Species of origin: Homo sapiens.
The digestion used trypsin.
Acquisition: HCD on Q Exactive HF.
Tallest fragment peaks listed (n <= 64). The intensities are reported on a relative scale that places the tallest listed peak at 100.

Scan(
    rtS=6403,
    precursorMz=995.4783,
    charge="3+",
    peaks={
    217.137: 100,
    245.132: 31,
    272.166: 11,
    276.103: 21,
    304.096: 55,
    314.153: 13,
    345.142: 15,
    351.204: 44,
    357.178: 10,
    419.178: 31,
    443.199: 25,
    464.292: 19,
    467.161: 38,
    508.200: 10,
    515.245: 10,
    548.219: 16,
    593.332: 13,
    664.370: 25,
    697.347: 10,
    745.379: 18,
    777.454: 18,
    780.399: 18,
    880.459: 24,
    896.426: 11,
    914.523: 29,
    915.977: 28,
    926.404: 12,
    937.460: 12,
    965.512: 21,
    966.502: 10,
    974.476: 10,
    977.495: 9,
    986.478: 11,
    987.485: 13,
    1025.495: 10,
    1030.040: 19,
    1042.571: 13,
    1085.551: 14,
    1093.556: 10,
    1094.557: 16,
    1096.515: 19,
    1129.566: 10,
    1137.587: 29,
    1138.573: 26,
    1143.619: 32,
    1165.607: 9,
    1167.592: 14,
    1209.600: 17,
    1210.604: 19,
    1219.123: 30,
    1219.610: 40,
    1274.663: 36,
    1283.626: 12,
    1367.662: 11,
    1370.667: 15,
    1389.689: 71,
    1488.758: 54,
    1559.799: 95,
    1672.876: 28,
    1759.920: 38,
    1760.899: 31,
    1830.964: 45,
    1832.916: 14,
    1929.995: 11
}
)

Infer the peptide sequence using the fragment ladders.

The precursor has m/z 995.4783 and charge 3+, which gives a neutral mass of 2983.413 Da.

Beginning at water plus a proton (19.018), read the y ions from the C-terminus:
y 351.204: +332.186 = a gap (residues unknown)
y 464.292: +113.088 = L/I
y 593.332: +129.040 = E
y 664.370: +71.038 = A
y 777.454: +113.084 = L/I
y 914.523: +137.069 = H
y 1042.571: +128.048 = Q
y 1143.619: +101.048 = T
y 1274.663: +131.044 = M
y 1389.689: +115.026 = D
y 1488.758: +99.069 = V
y 1559.799: +71.041 = A
y 1672.876: +113.077 = L/I
y 1759.920: +87.044 = S
y 1830.964: +71.044 = A
From the last y ion to the intact peptide (MH+): 1153.46 = a gap (residues unknown)

From a start of one proton (1.007), the b ions read from the N-terminal end:
b2 245.132: +244.125 = a gap consistent with F + P, or L/I + M
b 419.178: +174.046 = possibly S + S
b 548.219: +129.041 = E

Between the cleavages of b 548.219 and y 1830.964, by the precursor mass: 606.24 = a gap (residues unknown)

What the steps support is <gap 244.125><gap 174.046>E<gap 606.24>ASLAVDMTQHLAEL<gap 332.186>; they leave the rest open. Each L may be isoleucine.

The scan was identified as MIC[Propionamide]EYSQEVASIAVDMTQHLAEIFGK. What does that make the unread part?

244.125: MI, 244.125 by calculation
174.046: C[Propionamide], 174.046 by calculation
606.24: YSQEV, 606.265 by calculation
332.186: FGK, 332.185 by calculation
The whole peptide comes to 2983.413 Da, against 2983.413 measured.

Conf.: 0.90
Fragment annotation: a2 at 217.137 | y14 at 1559.799 | y12 at 1389.689 | internal-C[Propionamide]E at 304.096 | y13 at 1488.758 | y17 at 1830.964 | y3 at 351.204 | y16 at 1759.920 | internal-C[Propionamide]EY at 467.161 | y11 at 1274.663 | y10 at 1143.619 | b3 at 419.178 | b2 at 245.132 | y22^2 at 1219.123 | y8 at 914.523 | y21^2 at 1137.587 | y15 at 1672.876 | y17^2 at 915.977 | y6 at 664.370 | y16^2 at 880.459 | internal-C[Propionamide]E-CO at 276.103 | y18^2 at 965.512 | y4 at 464.292 | y22-NH3^2 at 1210.604 | y19^2 at 1030.040 | y14^2 at 780.399 | y7 at 777.454 | b4 at 548.219 | y24^2 at 1370.667 | internal-SQE at 345.142 | y20-NH3^2 at 1085.551 | y9 at 1042.571 | y5 at 593.332 | y23^2 at 1283.626 | y18 at 1929.995 | internal-QEV at 357.178